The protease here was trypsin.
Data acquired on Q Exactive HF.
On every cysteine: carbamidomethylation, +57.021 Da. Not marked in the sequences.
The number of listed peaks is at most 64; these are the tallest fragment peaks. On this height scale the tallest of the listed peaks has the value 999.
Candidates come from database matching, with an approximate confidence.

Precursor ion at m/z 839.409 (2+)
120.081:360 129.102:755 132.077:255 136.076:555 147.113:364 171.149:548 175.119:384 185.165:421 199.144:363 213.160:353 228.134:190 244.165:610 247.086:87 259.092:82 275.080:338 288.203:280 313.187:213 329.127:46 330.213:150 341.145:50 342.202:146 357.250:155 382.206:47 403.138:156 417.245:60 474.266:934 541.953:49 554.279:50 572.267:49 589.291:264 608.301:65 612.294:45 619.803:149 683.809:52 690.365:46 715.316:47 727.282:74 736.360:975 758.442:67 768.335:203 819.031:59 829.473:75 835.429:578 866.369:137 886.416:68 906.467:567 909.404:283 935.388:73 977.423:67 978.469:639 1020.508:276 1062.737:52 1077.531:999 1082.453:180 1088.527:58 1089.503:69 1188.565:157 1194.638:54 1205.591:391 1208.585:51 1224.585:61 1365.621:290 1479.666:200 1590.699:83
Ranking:
#1 VVNCQGNAVFDGELR: 0.99
PTMs: only the fixed ones; Calculated monoisotopic mass: 1676.7941 Da; Share of listed intensity explained: 55%; Bond coverage: 13 of 14; Neutral mass: 1676.803 Da; Stretches of unproven order: none
Labelled peaks: 120.08: immonium F, 171.15: a2, 175.12: y1, 199.14: b2, 247.09: internal NC-CO, 275.08: internal NC, 288.20: y2, 313.19: b3, 403.14: internal NCQ, 417.25: y3, 474.27: y4, 572.27: y5-NH3, 589.29: y5, 736.36: y6, 835.43: y7, 906.47: y8, 1020.51: y9, 1077.53: y10, 1089.50: b10, 1188.57: y11-NH3, 1205.59: y11, 1365.62: y12, 1479.67: y13